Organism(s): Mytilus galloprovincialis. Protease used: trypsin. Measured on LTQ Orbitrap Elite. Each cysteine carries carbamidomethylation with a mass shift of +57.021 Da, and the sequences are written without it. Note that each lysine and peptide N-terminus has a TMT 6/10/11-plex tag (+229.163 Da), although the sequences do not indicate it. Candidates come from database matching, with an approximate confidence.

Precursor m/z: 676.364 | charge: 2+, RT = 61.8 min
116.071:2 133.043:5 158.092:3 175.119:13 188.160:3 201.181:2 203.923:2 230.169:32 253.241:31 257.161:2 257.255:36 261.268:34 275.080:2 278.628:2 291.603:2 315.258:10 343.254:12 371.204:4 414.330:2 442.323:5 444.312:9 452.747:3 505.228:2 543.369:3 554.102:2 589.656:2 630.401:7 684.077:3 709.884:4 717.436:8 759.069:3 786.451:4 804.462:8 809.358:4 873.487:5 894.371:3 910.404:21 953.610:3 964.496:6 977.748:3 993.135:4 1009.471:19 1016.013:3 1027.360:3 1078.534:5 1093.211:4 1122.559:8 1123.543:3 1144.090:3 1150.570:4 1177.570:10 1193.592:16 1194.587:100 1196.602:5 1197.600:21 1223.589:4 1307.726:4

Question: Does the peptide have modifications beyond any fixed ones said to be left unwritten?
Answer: No modifications to list.

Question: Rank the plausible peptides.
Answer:
1. LVTSSSCNVR, probability 0.99

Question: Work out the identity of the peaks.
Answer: y1 at 175.119; y7 at 809.358; y8 at 910.404; y9 at 1009.471; b1 at 343.254; b2 at 442.323; b3 at 543.369; b4 at 630.401; b5 at 717.436; b6 at 804.462; b7 at 964.496; b8 at 1078.534; y1-17 at 158.092; y2-17 at 257.161; y3-17 at 371.204; b6-18 at 786.451; a1 at 315.258; a2 at 414.330; immonium C(cam) at 133.043; cleaved tag at 230.169

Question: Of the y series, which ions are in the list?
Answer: y1, y7, y8 and y9.

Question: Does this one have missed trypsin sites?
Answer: None present.

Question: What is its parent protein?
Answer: Nuclear receptor-binding protein homolog (MGAL_10B063323, A0A8B6HN04), residues 421 to 430.